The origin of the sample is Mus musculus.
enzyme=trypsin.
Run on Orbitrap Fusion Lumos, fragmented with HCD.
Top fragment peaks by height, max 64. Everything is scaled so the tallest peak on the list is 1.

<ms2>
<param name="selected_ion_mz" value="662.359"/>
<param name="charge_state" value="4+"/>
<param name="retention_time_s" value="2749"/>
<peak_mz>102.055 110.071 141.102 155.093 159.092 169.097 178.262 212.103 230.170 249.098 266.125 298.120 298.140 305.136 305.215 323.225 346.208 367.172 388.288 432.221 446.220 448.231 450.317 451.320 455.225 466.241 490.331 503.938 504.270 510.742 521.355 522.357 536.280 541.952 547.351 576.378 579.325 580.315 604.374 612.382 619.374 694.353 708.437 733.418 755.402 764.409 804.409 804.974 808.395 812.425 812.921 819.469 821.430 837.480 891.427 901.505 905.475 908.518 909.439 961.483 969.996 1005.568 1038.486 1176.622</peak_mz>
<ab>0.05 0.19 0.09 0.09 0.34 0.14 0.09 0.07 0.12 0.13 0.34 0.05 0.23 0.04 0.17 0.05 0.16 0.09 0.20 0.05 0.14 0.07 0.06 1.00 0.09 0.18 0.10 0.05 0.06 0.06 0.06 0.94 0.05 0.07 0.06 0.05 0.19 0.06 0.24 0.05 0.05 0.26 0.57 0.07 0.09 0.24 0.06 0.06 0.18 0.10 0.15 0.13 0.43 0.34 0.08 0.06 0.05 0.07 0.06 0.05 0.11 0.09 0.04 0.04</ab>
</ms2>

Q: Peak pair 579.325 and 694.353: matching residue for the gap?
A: Here the gap is 115.028, a match for aspartate (D) with its residue mass of 115.027.

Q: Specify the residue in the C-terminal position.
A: Residue: lysine (K).

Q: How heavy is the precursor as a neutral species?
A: 2645.407 Da, obtained as 4 × (m/z − 1.00728).

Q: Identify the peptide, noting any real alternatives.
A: HQTVLDNTEGK[TMTpro]NPAEWAK[TMTpro]
Confidence in the match: near certain

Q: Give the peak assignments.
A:
imm. E	102.055
imm. H	110.071
int. PA-CO	141.102
imm. W	159.092
int. PA	169.097
int. NP	212.103
b2-NH3	249.098
b2	266.125
int. PAE	298.140
intact tag	305.215
y3-NH3^2	346.208
b3	367.172
b8-H2O^2	446.220
b4-H2O	448.231
y1	451.320
b8^2	455.225
b4	466.241
int. GK[TMTpro]	490.331
b9-H2O^2	510.742
y2	522.357
int. K[TMTpro]N	547.351
b5	579.325
int. GK[TMTpro]N	604.374
int. EGK[TMTpro]	619.374
b6	694.353
y3	708.437
int. EGK[TMTpro]N	733.418
b11-H2O^2	755.402
b11^2	764.409
y9^2	804.974
b7	808.395
b12-H2O^2	812.425
b12-NH3^2	812.921
y4-H2O	819.469
b12^2	821.430
y4	837.480
b8-H2O	891.427
b14^2	905.475
y5	908.518
b8	909.439
b15-NH3^2	961.483
b15^2	969.996
y6	1005.568
b9	1038.486

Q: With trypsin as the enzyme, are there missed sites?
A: 1, C-terminal to K11.